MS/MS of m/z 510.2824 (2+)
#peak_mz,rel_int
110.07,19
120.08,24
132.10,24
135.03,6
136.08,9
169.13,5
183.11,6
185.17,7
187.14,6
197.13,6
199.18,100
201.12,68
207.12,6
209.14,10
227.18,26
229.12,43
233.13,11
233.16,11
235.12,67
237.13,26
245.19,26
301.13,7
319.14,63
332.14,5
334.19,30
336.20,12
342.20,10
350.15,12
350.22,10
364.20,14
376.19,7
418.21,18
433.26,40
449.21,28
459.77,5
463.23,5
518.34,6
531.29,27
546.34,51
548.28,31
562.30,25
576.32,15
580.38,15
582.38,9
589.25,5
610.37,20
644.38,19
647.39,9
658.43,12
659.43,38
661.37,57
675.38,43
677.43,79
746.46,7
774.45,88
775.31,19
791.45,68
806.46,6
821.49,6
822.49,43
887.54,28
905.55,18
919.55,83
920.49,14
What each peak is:
- 791.45: y6
- 201.12: a2
- 319.14: y2
- 229.12: b2
- 531.29: y4
- 120.08: imm F
- 644.38: y5
- 110.07: imm H
- 418.21: y3
- 920.49: y7
- 350.22: int. IVH
- 136.08: imm Y
- 376.19: b3
- 301.13: y2-H2O
Peptide call: VEFLIVHY
Confidence: secure, 99%
Modified residues: none | Chemical formula: C51H74N10O12 | Share of listed intensity explained: 25% | Precursor neutral mass: 1018.550 Da | Order taken from the database: H7-Y8
Probable co-eluting peptide: ILDPHVVLL [z=2] - y1 132.10, b2 227.18, y2 245.19, b3 342.20, b5 576.32, y5 580.38, b6 675.38, y6 677.43, b7 774.45, b8 887.54, y8 905.55

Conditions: This one is from Homo sapiens. Sample details: material: primary tumor tissue (rectum); clinical group: rectum adenocarcinoma; extract: HLA class I peptides (W6/32 immunoprecipitation). Enzyme field: none; sample not digested. Run on Orbitrap Ascend.